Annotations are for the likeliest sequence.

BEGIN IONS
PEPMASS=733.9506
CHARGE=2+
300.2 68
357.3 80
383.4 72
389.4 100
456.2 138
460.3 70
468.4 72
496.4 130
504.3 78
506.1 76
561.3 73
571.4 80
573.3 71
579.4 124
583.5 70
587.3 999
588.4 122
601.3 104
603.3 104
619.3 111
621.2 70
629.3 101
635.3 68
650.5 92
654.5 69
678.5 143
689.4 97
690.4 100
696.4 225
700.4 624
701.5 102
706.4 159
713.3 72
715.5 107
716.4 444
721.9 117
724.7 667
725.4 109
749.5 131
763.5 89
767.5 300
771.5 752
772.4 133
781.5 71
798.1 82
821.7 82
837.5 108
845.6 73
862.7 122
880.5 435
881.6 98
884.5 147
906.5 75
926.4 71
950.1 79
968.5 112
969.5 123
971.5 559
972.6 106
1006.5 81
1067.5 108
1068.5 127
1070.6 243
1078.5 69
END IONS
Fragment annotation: 587.3 [y5] | 700.4 [y6] | 771.5 [y7] | 884.5 [y8] | 971.5 [y9] | 1070.6 [y10] | 496.4 [b5] | 583.5 [b6] | 696.4 [b7] | 767.5 [b8] | 880.5 [b9] | 357.3 [y3-H2O] | 678.5 [b7-H2O] | 749.5 [b8-H2O] | 468.4 [a5] | 724.7 [parent-H2O²⁺] | 588.4 [y5+i] | 701.5 [y6+i] | 772.4 [y7+i] | 881.6 [b9+i] | 972.6 [y9+i]
Candidates:
  LLGLVSLALPDVTR 99%
Modified residues: none
Error: -0.1 ppm
Cleavages seen: 6 of 13
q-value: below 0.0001
Neutral mass: 1465.887 Da
Residues the ladder does not order: L1-L4, P10-R14

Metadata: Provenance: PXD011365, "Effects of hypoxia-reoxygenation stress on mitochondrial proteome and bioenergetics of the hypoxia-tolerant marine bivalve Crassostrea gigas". This one is from Magallana gigas. The sample: material: gill mitochondria; extract: phosphoprotein-enriched mitochondrial proteins. Protein cleavage by trypsin. Expect fragment mass errors of up to 0.5 m/z.